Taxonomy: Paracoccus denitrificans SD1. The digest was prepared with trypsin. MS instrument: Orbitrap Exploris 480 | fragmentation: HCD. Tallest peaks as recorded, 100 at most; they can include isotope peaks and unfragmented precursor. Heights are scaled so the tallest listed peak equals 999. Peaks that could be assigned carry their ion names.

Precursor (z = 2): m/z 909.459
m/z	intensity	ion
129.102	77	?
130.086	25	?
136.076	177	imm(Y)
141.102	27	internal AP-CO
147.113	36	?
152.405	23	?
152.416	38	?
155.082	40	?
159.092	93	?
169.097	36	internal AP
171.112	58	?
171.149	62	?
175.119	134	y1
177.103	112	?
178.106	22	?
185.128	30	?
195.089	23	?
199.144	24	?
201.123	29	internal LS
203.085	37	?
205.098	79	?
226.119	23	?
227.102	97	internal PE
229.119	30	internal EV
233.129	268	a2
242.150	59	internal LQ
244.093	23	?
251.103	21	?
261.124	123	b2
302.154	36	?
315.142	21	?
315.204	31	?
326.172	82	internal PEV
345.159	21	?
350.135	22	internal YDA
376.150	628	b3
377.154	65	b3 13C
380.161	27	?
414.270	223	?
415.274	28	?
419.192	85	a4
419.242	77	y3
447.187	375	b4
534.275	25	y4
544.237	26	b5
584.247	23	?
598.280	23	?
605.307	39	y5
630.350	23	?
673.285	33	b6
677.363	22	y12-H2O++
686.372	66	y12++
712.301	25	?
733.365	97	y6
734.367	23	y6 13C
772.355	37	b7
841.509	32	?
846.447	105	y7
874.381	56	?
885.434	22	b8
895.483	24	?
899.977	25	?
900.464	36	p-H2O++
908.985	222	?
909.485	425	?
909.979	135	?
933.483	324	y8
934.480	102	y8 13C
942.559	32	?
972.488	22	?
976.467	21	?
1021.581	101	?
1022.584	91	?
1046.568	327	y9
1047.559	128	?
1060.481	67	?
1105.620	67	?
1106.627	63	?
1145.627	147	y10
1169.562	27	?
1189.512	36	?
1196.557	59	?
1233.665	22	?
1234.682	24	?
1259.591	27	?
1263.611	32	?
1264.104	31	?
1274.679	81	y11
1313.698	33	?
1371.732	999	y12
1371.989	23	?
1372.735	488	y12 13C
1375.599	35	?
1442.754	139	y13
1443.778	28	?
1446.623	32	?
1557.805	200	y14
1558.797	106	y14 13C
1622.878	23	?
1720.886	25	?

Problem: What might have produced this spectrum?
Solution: PYDAPEVLSLQADLMR [0.99]

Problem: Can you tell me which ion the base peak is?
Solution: Peak m/z 1371.732 -> y12: the last 12 residues (PEVLSLQADLMR), charge 1+.

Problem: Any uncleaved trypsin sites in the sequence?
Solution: No missed cleavages.

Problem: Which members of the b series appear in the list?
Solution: b2, b3, b4, b5, b6, b7 and b8.